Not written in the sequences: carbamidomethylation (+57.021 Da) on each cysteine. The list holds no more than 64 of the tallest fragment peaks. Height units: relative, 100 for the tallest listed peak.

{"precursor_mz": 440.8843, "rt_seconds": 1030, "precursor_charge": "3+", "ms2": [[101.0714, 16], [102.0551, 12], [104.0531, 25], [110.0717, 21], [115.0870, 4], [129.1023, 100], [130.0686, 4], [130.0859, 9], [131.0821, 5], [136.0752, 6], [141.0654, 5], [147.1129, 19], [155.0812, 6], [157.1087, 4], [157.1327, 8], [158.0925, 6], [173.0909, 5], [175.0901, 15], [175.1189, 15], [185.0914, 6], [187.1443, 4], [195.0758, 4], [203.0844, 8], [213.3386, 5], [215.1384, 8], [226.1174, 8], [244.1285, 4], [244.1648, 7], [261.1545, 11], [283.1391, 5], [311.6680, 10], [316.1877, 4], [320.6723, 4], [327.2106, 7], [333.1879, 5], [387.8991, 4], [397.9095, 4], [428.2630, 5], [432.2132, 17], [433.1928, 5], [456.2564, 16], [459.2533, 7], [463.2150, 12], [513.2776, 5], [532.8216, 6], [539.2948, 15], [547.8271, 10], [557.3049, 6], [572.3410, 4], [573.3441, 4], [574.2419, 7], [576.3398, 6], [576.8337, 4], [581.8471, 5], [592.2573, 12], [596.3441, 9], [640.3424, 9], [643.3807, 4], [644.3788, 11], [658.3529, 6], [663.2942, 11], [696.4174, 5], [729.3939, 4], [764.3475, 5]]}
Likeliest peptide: RAVETTAQ[+0.9840]SDNK (confident, 99%)
Formula: C52H89N17O23
Monoisotopic mass: 1319.6317 Da
Mass error: -0.5 ppm
Share of listed intensity explained: 46%
Bonds covered: 8 of 11
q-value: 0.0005
From protein: V-type proton ATPase catalytic subunit A (Atp6v1a, P50516)
Species: Mus musculus
Neutral mass: 1319.631 Da
Fragment ions:
102.0551 → E immonium
129.1023 → y1-H2O
130.0859 → y1-NH3
131.0821 → y2(2+)
147.1129 → y1
244.1285 → y2-NH3
261.1545 → y2
320.6723 → b6-H2O(2+)
327.2106 → b3
428.2630 → a4
456.2564 → b4
463.2150 → y4
539.2948 → b5-H2O
557.3049 → b5
574.2419 → y5-H2O
592.2573 → y5
640.3424 → b6-H2O
658.3529 → b6
663.2942 → y6
729.3939 → b7
764.3475 → y7

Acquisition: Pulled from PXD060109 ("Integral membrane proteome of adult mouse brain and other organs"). Sample species: Mus musculus. Sample details: genotype: wild type; material: kidney; extract: integral membrane fraction (carbonate-extracted); time: adult. Digestion enzyme: trypsin.